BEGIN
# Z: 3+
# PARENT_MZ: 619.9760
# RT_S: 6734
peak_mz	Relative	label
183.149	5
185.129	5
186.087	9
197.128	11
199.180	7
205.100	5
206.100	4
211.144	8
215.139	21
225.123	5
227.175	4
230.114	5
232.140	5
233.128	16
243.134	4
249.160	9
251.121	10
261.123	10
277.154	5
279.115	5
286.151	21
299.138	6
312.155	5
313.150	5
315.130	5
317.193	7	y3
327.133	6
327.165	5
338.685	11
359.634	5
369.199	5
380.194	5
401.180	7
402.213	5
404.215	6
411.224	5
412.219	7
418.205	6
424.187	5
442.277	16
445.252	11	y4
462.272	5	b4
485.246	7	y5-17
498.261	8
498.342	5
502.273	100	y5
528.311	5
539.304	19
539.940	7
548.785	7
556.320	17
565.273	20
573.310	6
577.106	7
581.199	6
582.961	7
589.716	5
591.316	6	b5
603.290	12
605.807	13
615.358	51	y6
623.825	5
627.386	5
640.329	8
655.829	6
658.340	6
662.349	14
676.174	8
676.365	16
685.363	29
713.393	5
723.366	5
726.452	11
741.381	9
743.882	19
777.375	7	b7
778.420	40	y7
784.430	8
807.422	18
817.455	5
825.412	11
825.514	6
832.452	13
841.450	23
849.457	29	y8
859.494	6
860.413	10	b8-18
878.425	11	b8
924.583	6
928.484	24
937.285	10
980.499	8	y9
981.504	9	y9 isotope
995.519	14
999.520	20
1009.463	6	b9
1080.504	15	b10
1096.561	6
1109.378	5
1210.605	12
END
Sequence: GYKLEN[Deamidated]ATMAYLGQAAR (highly likely)
Modifications: deamidation on N6 | Formula: C81H128N22O26S | Precursor mass error: -1.6 ppm | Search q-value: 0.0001 | Source protein: Chaperonin GroEL (groEL, Q8KF02) | Position in protein: 306-322 | Species: Chlorobaculum tepidum | Measured neutral mass: 1856.906 Da | Order not fixed by the main ion series: G1-L4, N6-A7, A15-R17

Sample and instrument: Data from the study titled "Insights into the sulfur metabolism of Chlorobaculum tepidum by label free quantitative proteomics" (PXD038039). organism=Chlorobaculum tepidum TLS. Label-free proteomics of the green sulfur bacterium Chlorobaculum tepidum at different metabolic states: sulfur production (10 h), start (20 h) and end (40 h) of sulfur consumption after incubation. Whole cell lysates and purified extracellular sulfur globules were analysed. Conditions of this sample: material: whole cell lysate; time: 40 hours post incubation. The proteins had been digested by trypsin. The peptide ions were fragmented by HCD.